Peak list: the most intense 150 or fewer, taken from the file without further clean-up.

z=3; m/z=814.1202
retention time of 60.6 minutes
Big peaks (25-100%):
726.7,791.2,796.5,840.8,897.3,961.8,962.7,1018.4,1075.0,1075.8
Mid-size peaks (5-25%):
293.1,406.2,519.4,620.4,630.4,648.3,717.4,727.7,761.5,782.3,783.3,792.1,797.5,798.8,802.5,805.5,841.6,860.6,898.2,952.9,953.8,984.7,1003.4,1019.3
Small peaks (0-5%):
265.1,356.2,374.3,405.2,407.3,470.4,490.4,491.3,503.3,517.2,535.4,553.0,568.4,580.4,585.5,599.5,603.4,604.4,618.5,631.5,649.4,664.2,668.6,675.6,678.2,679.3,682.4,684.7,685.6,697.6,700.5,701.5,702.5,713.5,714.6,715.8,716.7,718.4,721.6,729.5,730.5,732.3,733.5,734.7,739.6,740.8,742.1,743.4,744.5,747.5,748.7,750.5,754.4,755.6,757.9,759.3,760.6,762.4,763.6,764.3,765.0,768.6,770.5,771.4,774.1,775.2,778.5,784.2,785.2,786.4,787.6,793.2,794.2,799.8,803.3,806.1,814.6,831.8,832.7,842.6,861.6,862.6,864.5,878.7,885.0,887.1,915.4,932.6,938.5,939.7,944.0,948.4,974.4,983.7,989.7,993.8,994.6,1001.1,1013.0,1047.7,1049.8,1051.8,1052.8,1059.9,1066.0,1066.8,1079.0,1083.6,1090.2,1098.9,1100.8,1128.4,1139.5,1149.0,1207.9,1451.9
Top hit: YQ[Deamidated]LLQ[Deamidated]LVEPFGVISNHLILNK [95%]
Modifications: deamidation on Q2 and deamidation on Q5
Calculated monoisotopic mass: 2439.3413 Da
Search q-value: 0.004
Organism: Homo sapiens
Order taken from the database: Y1-Q2, P9-I13, S14-I18, L19-K21
Ion assignments: y17²⁺ (961.8), y16²⁺ (897.3), y19²⁺ (1075.0), y15²⁺ (840.8), y14²⁺ (791.2), y18²⁺ (1018.4), y13²⁺ (726.7), y14-H2O²⁺ or y14-NH3²⁺ (782.3), b3 (406.2), b2 (293.1), y17-H2O²⁺ or y17-NH3²⁺ (952.9), b6 (761.5), b5 (648.3), b7 (860.6), b4 (519.4), b6 iso1 (762.4), b7 iso1 (861.6), b5 iso1 (649.4), b3 iso1 (407.3), y13 (1451.9), b8 (989.7), y8 (938.5), y3 (374.3)

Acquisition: The sample was obtained from Homo sapiens. The proteins underwent trypsin digestion. Fragments were measured at unit resolution, so match them within 0.5 m/z.